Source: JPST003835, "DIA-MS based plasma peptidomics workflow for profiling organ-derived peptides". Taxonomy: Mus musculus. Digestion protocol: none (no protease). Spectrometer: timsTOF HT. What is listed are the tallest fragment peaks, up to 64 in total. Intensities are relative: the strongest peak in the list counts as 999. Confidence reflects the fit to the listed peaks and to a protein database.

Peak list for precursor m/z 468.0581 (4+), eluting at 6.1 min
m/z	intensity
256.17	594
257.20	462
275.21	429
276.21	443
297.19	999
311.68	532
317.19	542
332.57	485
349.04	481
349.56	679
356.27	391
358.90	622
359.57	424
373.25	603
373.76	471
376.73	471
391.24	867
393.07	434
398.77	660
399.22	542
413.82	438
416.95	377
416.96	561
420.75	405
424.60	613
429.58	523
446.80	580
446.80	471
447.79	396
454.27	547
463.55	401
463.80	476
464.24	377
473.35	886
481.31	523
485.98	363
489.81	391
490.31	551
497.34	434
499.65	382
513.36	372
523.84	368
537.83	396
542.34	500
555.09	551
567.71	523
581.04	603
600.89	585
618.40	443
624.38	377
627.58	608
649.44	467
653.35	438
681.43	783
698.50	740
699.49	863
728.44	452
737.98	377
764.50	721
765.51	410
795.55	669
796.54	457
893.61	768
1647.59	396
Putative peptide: PAKVPEKKVPPPKVVKK, high
PTMs: none | Chemical formula: C89H157N23O20 | Theoretical neutral mass: 1868.1975 Da | Cleavages seen: 8 of 16 | Observed mass: 1868.203 Da | Stretches of unproven order: P1-A2, V4-E6, K7-V9, P12-K13
Peak assignments: y2 at 275.21 | y4 at 473.35 | y6 at 698.50 | y7 at 795.55 | y8^2+ at 446.80 | y15^3+ at 567.71 | b3 at 297.19 | b6^2+ at 311.68 | b10^2+ at 537.83 | b10^3+ at 358.90 | b11^3+ at 391.24 | y2-H2O at 257.20 | y3-H2O at 356.27 | p-H2O^4+ at 463.55 | p-NH3^4+ at 463.80 | int KVPE at 454.27 | int PPKVVK at 649.44